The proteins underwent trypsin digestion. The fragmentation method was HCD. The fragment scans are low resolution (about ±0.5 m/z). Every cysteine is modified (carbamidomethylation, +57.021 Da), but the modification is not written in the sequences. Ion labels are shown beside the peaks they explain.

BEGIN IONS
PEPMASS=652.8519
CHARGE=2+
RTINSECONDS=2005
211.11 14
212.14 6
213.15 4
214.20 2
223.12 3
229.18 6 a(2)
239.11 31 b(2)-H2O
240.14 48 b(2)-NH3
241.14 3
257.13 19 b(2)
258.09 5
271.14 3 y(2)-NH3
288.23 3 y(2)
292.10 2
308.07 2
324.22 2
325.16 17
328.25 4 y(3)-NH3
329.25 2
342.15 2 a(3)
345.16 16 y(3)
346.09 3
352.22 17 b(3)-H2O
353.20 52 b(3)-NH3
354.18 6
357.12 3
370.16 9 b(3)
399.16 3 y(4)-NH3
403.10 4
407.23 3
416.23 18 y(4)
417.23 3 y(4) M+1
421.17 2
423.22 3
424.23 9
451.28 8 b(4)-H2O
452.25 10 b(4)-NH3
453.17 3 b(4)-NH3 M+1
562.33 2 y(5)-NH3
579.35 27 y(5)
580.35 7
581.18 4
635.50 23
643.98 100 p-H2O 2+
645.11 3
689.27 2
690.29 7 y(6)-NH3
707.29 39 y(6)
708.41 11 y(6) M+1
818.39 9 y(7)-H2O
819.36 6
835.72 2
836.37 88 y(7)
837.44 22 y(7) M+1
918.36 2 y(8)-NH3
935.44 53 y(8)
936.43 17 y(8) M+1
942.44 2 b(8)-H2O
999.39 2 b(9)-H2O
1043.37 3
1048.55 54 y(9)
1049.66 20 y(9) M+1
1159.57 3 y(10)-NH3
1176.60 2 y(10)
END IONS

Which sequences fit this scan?
QQLVEQYAGIR
ID confidence: 0.99

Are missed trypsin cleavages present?
It has none.